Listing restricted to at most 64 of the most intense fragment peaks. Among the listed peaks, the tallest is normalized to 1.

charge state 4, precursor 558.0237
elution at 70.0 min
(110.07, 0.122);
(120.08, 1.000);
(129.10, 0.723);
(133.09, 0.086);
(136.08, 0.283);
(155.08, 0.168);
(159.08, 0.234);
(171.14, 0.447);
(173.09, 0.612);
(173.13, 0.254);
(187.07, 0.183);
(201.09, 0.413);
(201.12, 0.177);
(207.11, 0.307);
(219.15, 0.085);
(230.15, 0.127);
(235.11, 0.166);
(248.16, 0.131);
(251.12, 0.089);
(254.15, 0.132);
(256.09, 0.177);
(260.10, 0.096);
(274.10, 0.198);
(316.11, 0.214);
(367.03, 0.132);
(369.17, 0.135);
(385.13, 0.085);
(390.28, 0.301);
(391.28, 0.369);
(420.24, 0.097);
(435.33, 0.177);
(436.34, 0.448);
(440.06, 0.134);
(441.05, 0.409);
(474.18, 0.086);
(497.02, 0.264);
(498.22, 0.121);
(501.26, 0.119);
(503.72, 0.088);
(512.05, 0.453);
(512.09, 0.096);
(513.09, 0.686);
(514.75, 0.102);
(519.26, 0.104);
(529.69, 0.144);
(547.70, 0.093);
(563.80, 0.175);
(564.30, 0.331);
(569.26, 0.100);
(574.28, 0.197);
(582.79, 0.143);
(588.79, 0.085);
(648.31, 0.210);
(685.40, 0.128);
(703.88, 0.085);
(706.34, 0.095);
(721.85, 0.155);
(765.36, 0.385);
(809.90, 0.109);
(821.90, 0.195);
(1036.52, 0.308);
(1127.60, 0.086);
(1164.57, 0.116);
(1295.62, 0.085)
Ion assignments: 110.07 immonium H; 120.08 immonium F; 136.08 immonium Y; 173.09 a2; 201.09 b2; 230.15 y2-H2O; 248.16 y2; 256.09 int(DAS-H2O); 274.10 int(DAS); 316.11 b3; 420.24 y4; 474.18 b5; 569.26 b6-H2O; 574.28 y10-NH3++; 582.79 y10++; 648.31 y11++; 685.40 y6; 721.85 y12++; 765.36 y13++; 821.90 y14++; 1036.52 y9; 1164.57 y10; 1295.62 y11
Best candidate: AEDASLLSFMQGYMKHATKT
Confidence: very strong, 99%
PTMs: none
Molecular formula: C97H153N25O31S2
Matched intensity: 39%
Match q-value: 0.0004
Organism: Homo sapiens
Neutral mass: 2228.066 Da

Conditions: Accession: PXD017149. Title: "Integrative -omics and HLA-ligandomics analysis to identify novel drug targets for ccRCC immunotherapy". The biological material was derived from Homo sapiens. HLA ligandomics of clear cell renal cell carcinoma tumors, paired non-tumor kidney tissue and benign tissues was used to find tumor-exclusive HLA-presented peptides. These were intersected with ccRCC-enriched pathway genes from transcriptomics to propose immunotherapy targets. Experimental condition: material: tumor tissue; clinical group: clear cell renal cell carcinoma; extract: HLA class II peptides (Tü39 and L243 immunoprecipitation). Protease digestion: not performed. Instrument and fragmentation method: LTQ Orbitrap, HCD.